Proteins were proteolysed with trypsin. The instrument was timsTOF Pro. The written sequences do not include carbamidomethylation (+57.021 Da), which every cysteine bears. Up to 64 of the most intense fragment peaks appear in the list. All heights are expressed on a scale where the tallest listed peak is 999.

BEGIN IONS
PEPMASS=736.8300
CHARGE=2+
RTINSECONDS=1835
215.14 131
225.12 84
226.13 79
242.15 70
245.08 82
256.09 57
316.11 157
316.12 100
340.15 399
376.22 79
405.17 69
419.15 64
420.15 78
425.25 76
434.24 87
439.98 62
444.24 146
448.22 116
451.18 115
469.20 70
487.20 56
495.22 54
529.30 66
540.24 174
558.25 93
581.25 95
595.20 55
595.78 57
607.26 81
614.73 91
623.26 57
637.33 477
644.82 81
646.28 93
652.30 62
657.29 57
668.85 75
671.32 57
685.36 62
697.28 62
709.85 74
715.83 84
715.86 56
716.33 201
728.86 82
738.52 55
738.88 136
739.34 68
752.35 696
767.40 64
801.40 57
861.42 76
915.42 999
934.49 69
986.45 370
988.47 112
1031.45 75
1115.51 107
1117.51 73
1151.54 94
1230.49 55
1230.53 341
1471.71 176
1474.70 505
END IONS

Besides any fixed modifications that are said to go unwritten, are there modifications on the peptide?
No.

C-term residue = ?
Arginine, written R.

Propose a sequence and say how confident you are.
EIDEAYDGELYR, 99%

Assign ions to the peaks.
y7+ = 915.42 | y6+ = 752.35 | y5+ = 637.33 | b3-H2O+ = 340.15 | y8+ = 986.45 | y10+ = 1230.53 | a2+ = 215.14 | y9+ = 1115.51 | int. DEA = 316.12 | y9++ = 558.25 | y3-NH3+ = 434.24 | b2-H2O+ = 225.12 | b4+ = 487.20

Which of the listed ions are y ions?
y5, y6, y7, y8, y9 and y10.

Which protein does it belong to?
Holdfast attachment protein (hfaE, A0A0H3C9U6), residues 184 to 195.

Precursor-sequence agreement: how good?
Theoretical m/z 736.8306; mass error -0.9 ppm.

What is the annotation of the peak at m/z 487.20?
m/z 487.20, ion b4+, the first 4 residues (EIDE), charge 1+.